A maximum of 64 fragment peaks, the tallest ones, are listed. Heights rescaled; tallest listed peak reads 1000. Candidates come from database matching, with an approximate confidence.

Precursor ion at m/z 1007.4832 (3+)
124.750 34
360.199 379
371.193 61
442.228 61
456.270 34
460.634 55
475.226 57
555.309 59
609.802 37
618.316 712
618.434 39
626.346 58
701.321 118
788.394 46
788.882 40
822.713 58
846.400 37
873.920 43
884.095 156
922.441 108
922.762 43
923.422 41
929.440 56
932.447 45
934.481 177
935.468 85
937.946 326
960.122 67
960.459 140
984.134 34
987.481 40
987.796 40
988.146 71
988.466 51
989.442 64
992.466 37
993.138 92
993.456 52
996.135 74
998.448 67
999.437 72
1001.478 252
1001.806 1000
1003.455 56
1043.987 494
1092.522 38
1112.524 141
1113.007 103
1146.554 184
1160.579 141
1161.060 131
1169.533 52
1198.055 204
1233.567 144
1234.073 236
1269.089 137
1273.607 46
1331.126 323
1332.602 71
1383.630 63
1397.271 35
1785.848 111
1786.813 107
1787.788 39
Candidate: AALDLAAGNHPDQGGGPGADQRLHPEDQGR (90%)
Modifications: none; Chemical formula: C124H194N44O45; Theoretical neutral mass: 3019.4245 Da; Precursor error: +1.1 ppm; Order taken from the database: L3-D4, P11-D12, P17-D20, Q21-H24, P25-E26, Q28-R30
Annotated peaks: 360.199 y3, 371.193 b4, 475.226 y4, 555.309 b6, 609.802 y10-NH3²⁺, 618.316 y10²⁺, 626.346 b7, 701.321 y6, 788.394 y14²⁺, 873.920 y17²⁺, 929.440 y18-NH3²⁺, 934.481 b10, 937.946 y18²⁺, 960.122 y28³⁺, 960.459 y28³⁺ iso1, 1001.478 p-H2O³⁺, 1001.806 p-NH3³⁺, 1043.987 y20²⁺, 1112.524 y21²⁺, 1146.554 b12, 1160.579 b24²⁺, 1169.533 y22²⁺, 1198.055 y23²⁺, 1233.567 y24²⁺, 1234.073 y24²⁺ iso1, 1269.089 y25²⁺, 1273.607 b26²⁺, 1331.126 b27²⁺

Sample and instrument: Recorded for this sample: run type: standard. Precursors were fragmented using HCD. The sample consists of synthetic peptides.